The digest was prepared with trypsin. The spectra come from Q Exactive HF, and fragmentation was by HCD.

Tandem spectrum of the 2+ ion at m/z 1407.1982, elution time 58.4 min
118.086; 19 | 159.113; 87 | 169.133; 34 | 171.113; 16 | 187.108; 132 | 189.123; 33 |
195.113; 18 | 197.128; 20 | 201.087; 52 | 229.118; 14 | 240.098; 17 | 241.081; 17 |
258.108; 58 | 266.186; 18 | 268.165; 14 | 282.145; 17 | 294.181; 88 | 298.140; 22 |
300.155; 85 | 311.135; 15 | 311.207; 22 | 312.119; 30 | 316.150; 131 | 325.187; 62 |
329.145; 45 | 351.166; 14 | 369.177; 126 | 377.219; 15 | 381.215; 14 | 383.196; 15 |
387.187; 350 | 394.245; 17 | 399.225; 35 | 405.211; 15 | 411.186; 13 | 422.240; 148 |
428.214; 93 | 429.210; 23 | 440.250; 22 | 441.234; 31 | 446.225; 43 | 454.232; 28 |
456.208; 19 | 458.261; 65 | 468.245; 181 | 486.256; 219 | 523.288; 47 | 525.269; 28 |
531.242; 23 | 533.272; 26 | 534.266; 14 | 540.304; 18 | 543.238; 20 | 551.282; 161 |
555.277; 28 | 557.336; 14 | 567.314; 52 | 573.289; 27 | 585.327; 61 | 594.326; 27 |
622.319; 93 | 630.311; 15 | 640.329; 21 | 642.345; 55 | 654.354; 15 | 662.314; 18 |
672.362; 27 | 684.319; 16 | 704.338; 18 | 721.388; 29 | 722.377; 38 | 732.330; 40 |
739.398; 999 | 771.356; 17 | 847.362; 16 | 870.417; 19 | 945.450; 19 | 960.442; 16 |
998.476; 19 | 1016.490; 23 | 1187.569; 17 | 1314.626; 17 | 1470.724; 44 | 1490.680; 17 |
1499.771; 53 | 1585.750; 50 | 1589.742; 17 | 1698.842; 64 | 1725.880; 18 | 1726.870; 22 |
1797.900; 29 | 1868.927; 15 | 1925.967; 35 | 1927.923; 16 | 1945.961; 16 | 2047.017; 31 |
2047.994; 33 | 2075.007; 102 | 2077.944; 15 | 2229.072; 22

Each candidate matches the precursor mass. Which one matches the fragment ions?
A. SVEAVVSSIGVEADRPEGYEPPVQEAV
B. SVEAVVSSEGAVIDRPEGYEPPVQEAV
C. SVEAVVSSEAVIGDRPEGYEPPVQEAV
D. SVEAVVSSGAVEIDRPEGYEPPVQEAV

B; SVEAVVSSEGAVIDRPEGYEPPVQEAV. b and y ions that find a matching peak: 19 for A, 25 for B, 20 for C and 20 for D.

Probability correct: 99%
Fragment annotation:
y1	118.086
a2	159.113
int PV-28	169.133
y2-18	171.113
b2	187.108
y2	189.123
int PP	195.113
int PV	197.128
int EA	201.087
int VE	229.118
int QE-18	240.098
int QE	258.108
int PPV	294.181
b3-18	298.140
y3-18	300.155
int QEA-18	311.135
b3	316.150
int PVQ	325.187
int QEA	329.145
b4-18	369.177
b4	387.187
int VEAV	399.225
int PPVQ	422.240
y4-18	428.214
y4	446.225
int PVQE	454.232
a5	458.261
b5-18	468.245
b5	486.256
int PVQEA	525.269
int PPVQE	551.282
b6-18	567.314
b6	585.327
int PPVQEA	622.319
y6	642.345
b7	672.362
y7-18	721.388
y7-17	722.377
y7	739.398
b9-18	870.417
b10	945.450
b11-18	998.476
b11	1016.490
y12	1314.626
y13	1470.724
b15	1499.771
y14	1585.750
y15	1698.842
b17	1725.880
b17 13C	1726.870
y16	1797.900
y17	1868.927
y18	1925.967
b19	1945.961
b20	2075.007
y21	2229.072